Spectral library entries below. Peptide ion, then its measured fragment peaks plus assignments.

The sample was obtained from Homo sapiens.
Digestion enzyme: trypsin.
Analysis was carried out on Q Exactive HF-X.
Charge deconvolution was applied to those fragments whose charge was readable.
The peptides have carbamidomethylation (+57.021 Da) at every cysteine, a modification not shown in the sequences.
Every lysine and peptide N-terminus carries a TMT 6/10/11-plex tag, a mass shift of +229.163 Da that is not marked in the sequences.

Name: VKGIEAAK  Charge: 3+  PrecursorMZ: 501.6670
102.055 5 Imm-E
110.072 22
120.081 6
136.076 11
141.103 7
153.111 5
154.108 6
175.119 6
188.160 5
214.722 5
215.140 17
228.155 12
230.171 100 cleaved tag
243.135 6
248.182 8
301.244 5 a(1)
328.255 17
329.240 6 b(1)
330.271 5
376.277 25 y(1)
386.261 5
447.314 6 y(2)
487.309 7
489.361 10
518.351 7 y(3)
587.883 4 y(7)(2+)
604.389 5
647.394 5 y(4)
658.503 5 a(2)
686.498 6 b(2)
743.520 6 b(3)
828.609 9 a(4)
856.602 5 b(4)
985.648 12 b(5)
1056.684 6 b(6)
1188.742 7
1308.759 5
1344.863 21
1346.869 41
1405.813 8
Chance of being right: 99%

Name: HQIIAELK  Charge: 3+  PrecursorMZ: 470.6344
101.071 21 Imm-Q
102.055 8 Imm-E
110.072 9 Imm-H
120.081 5
136.076 6
157.134 3 int. IA-CO
159.092 3
170.121 5
173.093 5 int. AE-CO
173.150 6
175.120 6
176.160 4
184.119 4 b(1)(2+)
185.129 4 int. IA
192.632 25
196.145 3
197.129 8
201.088 5 int. AE
215.140 3
230.171 55 cleaved tag
234.151 14
248.148 67 b(2)(2+)
248.181 3
339.235 8 a(1)
367.230 72 b(1)
376.277 67 y(1)
384.257 7
467.294 9 a(2)
489.362 40 y(2)
495.289 100 b(2)
563.352 25
580.379 71 a(3)
600.394 6 y(3)-H2O
608.374 55 b(3)
618.405 23 y(3)
689.442 44 y(4)
693.463 4 a(4)
721.458 8 b(4)
792.496 4 b(5)
802.527 8 y(5)
Chance of being right: 99%

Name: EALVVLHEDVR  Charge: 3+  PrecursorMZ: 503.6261
110.072 82 Imm-H
116.071 8
158.093 19 y(1)-NH3
171.113 9
175.119 59 y(1)
230.171 32 cleaved tag
248.182 100
251.151 10 int. LH
267.110 8 int. HE
274.188 94 y(2)
303.224 12
326.147 9
344.158 10
345.198 25
359.214 15 b(1)
361.184 35
376.277 9
382.137 10 int. HED
430.251 41 b(2)
446.246 14
474.268 39
515.341 12 a(3)
518.258 12 y(4)
543.336 80 b(3)
555.310 37
573.337 13
583.305 35
642.404 62 b(4)
655.318 38 y(5)
741.473 20 b(5)
768.403 13 y(6)
779.427 29
864.517 10
1026.601 26
1111.691 19
1139.686 11
1196.706 9
1212.739 9
1222.723 26
1240.734 15
Chance of being right: 99%